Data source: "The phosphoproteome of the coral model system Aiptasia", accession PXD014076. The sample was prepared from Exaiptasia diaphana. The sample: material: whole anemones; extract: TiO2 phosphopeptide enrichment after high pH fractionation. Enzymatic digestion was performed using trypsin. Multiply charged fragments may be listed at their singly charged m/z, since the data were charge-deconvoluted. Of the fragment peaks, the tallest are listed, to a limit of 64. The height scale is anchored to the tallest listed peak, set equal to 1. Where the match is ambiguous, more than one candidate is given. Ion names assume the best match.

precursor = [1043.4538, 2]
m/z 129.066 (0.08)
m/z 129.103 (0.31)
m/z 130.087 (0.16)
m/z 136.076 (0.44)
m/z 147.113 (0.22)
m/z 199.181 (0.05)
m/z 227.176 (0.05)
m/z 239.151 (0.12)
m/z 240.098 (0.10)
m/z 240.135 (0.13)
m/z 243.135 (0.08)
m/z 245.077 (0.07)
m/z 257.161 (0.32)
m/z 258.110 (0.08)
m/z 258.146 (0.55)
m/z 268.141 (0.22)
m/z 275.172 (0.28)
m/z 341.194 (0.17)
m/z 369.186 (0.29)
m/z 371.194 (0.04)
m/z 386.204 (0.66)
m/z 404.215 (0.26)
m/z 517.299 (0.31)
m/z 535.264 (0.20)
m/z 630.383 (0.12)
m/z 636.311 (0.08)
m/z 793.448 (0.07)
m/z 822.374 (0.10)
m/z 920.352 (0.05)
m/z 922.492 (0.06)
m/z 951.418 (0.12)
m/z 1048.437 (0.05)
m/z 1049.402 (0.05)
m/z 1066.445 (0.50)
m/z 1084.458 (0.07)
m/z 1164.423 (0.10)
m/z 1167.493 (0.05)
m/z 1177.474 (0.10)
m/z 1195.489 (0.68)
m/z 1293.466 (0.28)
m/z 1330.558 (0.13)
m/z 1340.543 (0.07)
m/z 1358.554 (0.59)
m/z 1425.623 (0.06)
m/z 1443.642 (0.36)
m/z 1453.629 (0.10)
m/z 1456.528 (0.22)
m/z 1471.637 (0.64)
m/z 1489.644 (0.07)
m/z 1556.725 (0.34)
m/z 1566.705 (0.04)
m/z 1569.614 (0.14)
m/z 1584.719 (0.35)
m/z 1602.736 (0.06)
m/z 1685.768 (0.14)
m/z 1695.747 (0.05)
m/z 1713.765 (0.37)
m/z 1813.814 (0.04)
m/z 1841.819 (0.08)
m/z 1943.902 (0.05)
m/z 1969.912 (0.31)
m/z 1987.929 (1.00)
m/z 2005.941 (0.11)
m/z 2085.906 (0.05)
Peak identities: 147.113: y1 | 275.172: y2 | 404.215: y3 | 517.299: y4 | 630.383: y5 | 793.448: y6 | 922.492: y7 | 268.141: b2 | 369.186: b3 | 920.352: b8 | 1049.402: b9 | 1164.423: b10 | 1293.466: b11 | 1456.528: b12 | 1569.614: b13 | 129.103: y1-H2O | 130.087: y1-NH3 | 257.161: y2-H2O | 258.146: y2-NH3 | 386.204: y3-H2O | 535.264: b5-H3PO4 | 636.311: b6-H3PO4 | 822.374: b8-H3PO4 | 951.418: b9-H3PO4 | 1066.445: b10-H3PO4 | 1195.489: b11-H3PO4 | 1358.554: b12-H3PO4 | 1471.637: b13-H3PO4 | 1584.719: b14-H3PO4 | 1713.765: b15-H3PO4 | 1841.819: b16-H3PO4 | 341.194: a3 | 2085.906: precursor | 199.181: int LI-CO | 227.176: int LI | 240.098: int EQ-H2O | 243.135: int IE | 245.077: int ED | 258.110: int EQ | 371.194: int IEQ | 136.076: immonium Y
Interpretation: [Gln->pyro-Glu]-QRTPS[Phospho]TGEEDEYLIEQK
Chance of being right: 80%
Next best: [Gln->pyro-Glu]-QRTPST[Phospho]GEEDEYLIEQK [10%]; [Gln->pyro-Glu]-QRT[Phospho]PSTGEEDEYLIEQK [5%]
The fragments leave the site open.
Organism: Exaiptasia diaphana